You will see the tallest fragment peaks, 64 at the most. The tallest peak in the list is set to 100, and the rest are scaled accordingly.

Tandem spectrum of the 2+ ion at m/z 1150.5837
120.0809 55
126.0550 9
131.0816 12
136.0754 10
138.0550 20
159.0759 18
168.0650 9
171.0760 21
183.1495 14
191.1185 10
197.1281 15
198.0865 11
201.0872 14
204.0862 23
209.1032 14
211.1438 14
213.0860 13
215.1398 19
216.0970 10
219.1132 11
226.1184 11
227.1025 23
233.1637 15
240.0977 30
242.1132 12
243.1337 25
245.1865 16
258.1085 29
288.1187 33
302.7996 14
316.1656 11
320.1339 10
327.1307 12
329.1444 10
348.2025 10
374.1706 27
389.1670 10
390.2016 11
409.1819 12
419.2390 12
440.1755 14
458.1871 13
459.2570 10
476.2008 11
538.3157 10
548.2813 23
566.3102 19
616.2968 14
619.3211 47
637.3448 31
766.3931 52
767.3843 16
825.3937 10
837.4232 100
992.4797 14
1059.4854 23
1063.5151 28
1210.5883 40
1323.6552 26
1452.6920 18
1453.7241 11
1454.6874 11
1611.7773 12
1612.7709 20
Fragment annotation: y2 245.19; b2 219.11; b3 316.17; b5 566.31; b6 637.34; b7 766.39; b8 837.42; b10 1063.52; b11 1210.59; b12 1323.66; b13 1452.69; b15-H2O++ 825.39; a2 191.12; a5 538.32; internal SAE 288.12; internal PIH 348.20; internal PEF 374.17; internal TSAE 389.17; internal EFI 390.20; internal HAEA 409.18; internal APIH 419.24; internal PIHAE 548.28; internal PEFIE 616.30; internal PIHAEA 619.32; immonium F 120.08
Rank 1: FAPIHAEAPEFIEQSTSAEIL [probable, 90%]
PTMs: none; Share of listed intensity explained: 52%; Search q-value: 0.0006; Peptide ends: one end was not made by the enzyme; Order not shown by the fragments: F1-A2, I4-H5, P9-E10, Q14-E19

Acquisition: Conditions of this sample: material: conidial surface peptides (trypsin shaving); medium: potato dextrose agar. Digestion enzyme: trypsin. For these measurements the instrument was Q Exactive HF.